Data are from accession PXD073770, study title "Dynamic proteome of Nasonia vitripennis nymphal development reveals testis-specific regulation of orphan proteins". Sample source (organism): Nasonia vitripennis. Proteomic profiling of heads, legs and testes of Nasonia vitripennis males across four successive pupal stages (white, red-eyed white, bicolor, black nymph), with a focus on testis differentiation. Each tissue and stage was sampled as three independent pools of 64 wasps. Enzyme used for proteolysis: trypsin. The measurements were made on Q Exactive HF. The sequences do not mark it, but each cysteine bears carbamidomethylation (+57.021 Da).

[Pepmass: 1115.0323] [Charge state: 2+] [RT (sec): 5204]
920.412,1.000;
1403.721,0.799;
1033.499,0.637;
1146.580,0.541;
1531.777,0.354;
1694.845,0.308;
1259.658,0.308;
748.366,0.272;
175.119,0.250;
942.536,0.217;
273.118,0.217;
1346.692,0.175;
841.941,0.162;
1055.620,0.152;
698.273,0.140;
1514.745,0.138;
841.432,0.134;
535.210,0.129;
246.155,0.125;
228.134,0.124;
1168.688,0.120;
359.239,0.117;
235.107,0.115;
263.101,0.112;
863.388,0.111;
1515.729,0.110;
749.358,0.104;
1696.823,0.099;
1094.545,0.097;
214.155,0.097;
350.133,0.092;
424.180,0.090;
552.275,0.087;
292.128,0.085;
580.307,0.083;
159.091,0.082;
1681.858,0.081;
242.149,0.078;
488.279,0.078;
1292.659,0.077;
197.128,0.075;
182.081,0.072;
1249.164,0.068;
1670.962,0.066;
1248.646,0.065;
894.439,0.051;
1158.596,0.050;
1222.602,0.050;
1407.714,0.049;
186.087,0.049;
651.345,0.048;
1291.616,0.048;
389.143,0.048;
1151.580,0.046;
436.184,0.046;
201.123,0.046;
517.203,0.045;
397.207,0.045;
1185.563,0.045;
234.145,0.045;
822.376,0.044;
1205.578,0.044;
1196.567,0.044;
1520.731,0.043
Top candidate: DFSGQYQGSLLLGDMEEIAR
Estimated confidence: secure, 99%
Modified residues: none
Calculated mass: 2228.0419 Da
Error: +3.6 ppm
Backbone bonds with an ion: 16 of 19
Protein's organism: Nasonia vitripennis
Measured neutral mass: 2228.050 Da
Stretches of unproven order: D1-F2, G4-Q5, M15-E16
Peak annotations: y1 = 175.119, y2 = 246.155, y3 = 359.239, y4 = 488.279, y6 = 748.366, y7 = 863.388, y8 = 920.412, y9 = 1033.499, y10 = 1146.580, y11 = 1259.658, y12 = 1346.692, y13 = 1403.721, y14 = 1531.777, y15 = 1694.845, b2 = 263.101, b3 = 350.133, b5 = 535.210, b6 = 698.273, b11 = 1196.567, y14-NH3 = 1514.745, b4-H2O = 389.143, b5-H2O = 517.203, b12-H2O = 1291.616, a2 = 235.107, internal GQ = 186.087, internal SL = 201.123, internal SGQ = 273.118, internal QY = 292.128, internal SGQY = 436.184